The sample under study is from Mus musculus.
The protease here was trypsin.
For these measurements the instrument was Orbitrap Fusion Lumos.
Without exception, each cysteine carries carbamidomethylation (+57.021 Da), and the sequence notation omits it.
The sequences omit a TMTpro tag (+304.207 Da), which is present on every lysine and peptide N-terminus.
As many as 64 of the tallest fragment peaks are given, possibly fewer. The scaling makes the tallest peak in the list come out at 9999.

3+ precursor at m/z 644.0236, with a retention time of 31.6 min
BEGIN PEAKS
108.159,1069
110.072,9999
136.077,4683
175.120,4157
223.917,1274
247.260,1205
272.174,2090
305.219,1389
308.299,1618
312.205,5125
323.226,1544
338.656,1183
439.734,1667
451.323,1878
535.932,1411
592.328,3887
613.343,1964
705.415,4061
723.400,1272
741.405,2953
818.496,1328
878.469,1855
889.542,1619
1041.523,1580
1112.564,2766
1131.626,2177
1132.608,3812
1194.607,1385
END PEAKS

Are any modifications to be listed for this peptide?
None to report.

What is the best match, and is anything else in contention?
AESILAYHQQNVPR (prob. 0.99)

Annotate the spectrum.
175.120 y1 | 272.174 y2 | 613.343 y5 | 741.405 y6 | 878.469 y7 | 439.734 y7(2+) | 1041.523 y8 | 1112.564 y9 | 592.328 b3 | 705.415 b4 | 818.496 b5 | 889.542 b6 | 723.400 b10(2+) | 110.072 imm H | 136.077 imm Y

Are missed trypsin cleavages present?
None.